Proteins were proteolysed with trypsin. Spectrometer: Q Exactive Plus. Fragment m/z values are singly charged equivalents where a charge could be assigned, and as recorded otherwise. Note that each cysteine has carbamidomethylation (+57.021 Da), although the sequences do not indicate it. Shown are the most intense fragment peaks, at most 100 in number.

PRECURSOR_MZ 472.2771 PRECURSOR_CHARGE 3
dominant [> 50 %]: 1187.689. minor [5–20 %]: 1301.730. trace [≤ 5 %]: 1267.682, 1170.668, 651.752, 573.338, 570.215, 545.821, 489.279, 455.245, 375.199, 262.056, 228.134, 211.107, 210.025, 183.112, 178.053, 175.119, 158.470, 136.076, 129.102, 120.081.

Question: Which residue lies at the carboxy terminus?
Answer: Arginine, written R.

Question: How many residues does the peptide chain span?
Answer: Number of residues: 12.

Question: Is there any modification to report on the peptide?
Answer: None to report.

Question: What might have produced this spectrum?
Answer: INPLRLGYIAER (0.99)

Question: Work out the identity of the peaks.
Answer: [(136.076, "imm. Y"), (175.119, "y1"), (211.107, "b2-NH3"), (228.134, "b2"), (375.199, "y3"), (489.279, "y8^2+"), (545.821, "y9^2+"), (1170.668, "y10-NH3"), (1187.689, "y10"), (1301.730, "y11")]

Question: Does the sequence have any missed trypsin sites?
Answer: Missed cleavage count: 1; located after R5.

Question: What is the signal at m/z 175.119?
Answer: The m/z 175.119 peak is y1, meaning the last residue (R), charge 1+.

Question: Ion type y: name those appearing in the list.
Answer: y1, y3, y8, y9, y10 and y11.